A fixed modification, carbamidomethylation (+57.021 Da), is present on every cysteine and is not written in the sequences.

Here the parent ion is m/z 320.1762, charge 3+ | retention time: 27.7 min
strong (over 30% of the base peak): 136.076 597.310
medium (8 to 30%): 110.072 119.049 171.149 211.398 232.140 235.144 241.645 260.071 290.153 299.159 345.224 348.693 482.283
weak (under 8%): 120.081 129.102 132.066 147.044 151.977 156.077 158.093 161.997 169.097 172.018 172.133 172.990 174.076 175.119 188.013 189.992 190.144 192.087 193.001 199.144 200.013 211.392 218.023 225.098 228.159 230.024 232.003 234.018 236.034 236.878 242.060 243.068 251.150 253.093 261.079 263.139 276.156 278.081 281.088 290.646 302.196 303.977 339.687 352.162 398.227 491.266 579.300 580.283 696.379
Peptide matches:
1. YVVN[+0.9840]HLGR: 99%
Modified residues: deamidation on N4 | Formula: C43H67N13O12 | Calculated monoisotopic mass: 957.5032 Da | Precursor mass error: +3.7 ppm | Share of listed intensity explained: 66% | Taxon: Mus musculus | Precursor neutral mass: 957.507 Da | Stretches of unproven order: none
Annotated peaks:
110.072: Imm-H
136.076: Imm-Y
158.093: y1-NH3
171.149: internal VV-CO
175.119: y1
199.144: internal VV
225.098: internal N[+0.9840]H-CO
232.140: y2
235.144: a2
241.645: y4(2+)
251.150: internal HL
253.093: internal N[+0.9840]H
263.139: b2
290.646: y5-NH3(2+)
299.159: y5(2+)
345.224: y3
348.693: y6(2+)
352.162: internal VN[+0.9840]H
398.227: y7(2+)
482.283: y4
580.283: y5-NH3
597.310: y5
696.379: y6

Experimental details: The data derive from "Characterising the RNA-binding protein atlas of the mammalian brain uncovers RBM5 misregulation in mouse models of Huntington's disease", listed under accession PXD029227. This one is from Mus musculus. Recorded for this sample: material: brain hemisphere dissociated cells; genotype: wild type (R6/2 littermate); treatment: not cross-linked; extract: oligo(dT) pull-down of RNA-bound peptides; method: Q Exactive HF, C18 nanoLC, DDA. The peptides result from digestion with trypsin. Fragmented using HCD.